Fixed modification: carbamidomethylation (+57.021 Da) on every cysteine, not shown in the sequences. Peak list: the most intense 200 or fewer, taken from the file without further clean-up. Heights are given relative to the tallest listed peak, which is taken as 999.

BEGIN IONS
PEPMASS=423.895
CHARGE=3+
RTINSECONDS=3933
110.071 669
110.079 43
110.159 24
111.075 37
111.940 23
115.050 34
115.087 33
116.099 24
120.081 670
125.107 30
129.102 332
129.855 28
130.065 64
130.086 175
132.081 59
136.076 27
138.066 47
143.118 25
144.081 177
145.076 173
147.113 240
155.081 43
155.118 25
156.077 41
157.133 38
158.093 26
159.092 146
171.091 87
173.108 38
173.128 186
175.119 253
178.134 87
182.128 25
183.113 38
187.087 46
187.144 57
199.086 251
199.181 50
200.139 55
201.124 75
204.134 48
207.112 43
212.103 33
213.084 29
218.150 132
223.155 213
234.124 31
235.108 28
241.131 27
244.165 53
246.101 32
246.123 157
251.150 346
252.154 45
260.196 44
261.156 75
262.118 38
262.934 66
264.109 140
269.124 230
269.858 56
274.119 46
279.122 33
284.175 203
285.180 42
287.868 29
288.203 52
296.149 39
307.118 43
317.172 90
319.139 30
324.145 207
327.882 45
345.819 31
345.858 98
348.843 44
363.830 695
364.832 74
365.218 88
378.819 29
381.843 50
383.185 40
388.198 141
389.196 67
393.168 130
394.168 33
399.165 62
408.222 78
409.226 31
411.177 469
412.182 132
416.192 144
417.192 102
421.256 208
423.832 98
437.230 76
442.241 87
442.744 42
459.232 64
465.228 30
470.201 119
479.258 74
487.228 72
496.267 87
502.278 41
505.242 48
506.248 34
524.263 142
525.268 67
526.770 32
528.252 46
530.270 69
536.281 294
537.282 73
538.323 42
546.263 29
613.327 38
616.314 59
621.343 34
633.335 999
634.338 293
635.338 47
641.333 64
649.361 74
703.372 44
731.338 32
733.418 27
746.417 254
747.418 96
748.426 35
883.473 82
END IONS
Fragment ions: y(1) 147.113 | y(2) 218.150 | y(3) 365.218 | y(3) 2+ 183.113 | y(4) 479.258 | y(5) 536.281 | y(6) 633.335 | y(6) 2+ 317.172 | y(7) 746.417 | y(8) 883.473 | y(8) 2+ 442.241 | b(2) 201.124 | b(4) 524.263 | b(9) 2+ 526.770 | y(1)-H2O 129.102 | y(1)-NH3 130.086 | y(2)-H2O 200.139 | y(6)-NH3 616.314 | a(2) 173.128 | a(4) 496.267 | parent 2+ 635.338 | internal PGN 269.124 | internal GNF 319.139 | internal SWH-H2O 393.168 | internal SWH 411.177 | internal PGNF 416.192 | internal WHL 437.230 | internal PGNFA 487.228 | immonium H 110.071 | immonium F 120.081 | immonium W 159.092 | immonium H isotope 111.075 | internal SWH-H2O isotope 394.168 | internal SWH isotope 412.182 | y(8) 2+ isotope 442.744 | b(4) isotope 525.268 | y(5) isotope 537.282 | y(6) isotope 634.338 | y(7) isotope 747.418 | y(7) 2nd isotope 748.426
Interpretation: LSWHLPGNFAK
Match probability: 0.99
Modified residues: none
Molecular formula: C61H88N16O14
Share of listed intensity explained: 51%
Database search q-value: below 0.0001
Protein: Leukemia inhibitory factor receptor (LIFR, P42702)
Location: 451-461
Species: Homo sapiens
Observed mass: 1268.663 Da
Order not fixed by the main ion series: L1-S2

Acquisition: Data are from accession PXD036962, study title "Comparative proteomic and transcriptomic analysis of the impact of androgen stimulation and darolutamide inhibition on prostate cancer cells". The material is from Homo sapiens. The proteins had been digested by trypsin. Tandem mass spectra were obtained on Q Exactive Plus by means of HCD fragmentation.